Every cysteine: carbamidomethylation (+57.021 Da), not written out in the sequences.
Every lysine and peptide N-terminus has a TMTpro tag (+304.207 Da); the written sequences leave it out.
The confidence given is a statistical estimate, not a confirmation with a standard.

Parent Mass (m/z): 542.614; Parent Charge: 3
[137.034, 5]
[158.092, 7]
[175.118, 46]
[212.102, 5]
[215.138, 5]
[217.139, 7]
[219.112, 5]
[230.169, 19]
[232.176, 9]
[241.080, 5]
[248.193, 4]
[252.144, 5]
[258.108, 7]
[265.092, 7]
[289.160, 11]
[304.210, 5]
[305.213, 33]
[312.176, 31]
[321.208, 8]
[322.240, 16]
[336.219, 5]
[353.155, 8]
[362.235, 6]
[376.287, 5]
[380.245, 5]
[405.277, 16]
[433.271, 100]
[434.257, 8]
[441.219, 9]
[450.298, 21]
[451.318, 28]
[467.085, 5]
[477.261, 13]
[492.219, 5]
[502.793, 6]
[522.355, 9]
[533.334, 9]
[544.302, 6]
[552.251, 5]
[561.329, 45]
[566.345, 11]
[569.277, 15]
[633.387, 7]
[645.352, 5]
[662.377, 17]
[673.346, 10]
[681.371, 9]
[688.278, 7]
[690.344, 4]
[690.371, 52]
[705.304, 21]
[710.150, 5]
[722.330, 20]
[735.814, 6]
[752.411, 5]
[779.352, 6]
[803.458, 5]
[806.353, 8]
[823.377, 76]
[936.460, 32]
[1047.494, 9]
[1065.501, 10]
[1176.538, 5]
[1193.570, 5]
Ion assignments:
175.118: y1 +R
312.176: y2 +H
441.219: y3 +E
569.277: y4 +Q
722.330: y5 +H[Oxidation]
823.377: y6 +T
936.460: y7 +L
1065.501: y8 +E
1193.570: y9 +Q
433.271: b1 +Q
561.329: b2 +Q
690.371: b3 +E
803.458: b4 +L
158.092: y1-NH3
552.251: y4-NH3
705.304: y5-NH3
353.155: y5-NH3^2
806.353: y6-NH3
1047.494: y8-H2O
1176.538: y9-NH3
544.302: b2-NH3
673.346: b3-NH3
405.277: a1
533.334: a2
662.377: a3
215.138: int. LT
258.108: int. QE
305.213: intact tag
Proposed sequence: QQELTH[Oxidation]QEHR
Reliability: 0.90
Molecular formula: C61[13C]7H109N21[15N]2O23
Calculated mass: 1624.8242 Da
Matched intensity: 68%
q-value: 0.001
Source protein: Vinculin (VCL, P18206)
Protein positions: 179-188
Precursor neutral mass: 1624.820 Da
Residues the ladder does not order: none

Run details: Sample origin: Homo sapiens. Proteins were digested with trypsin.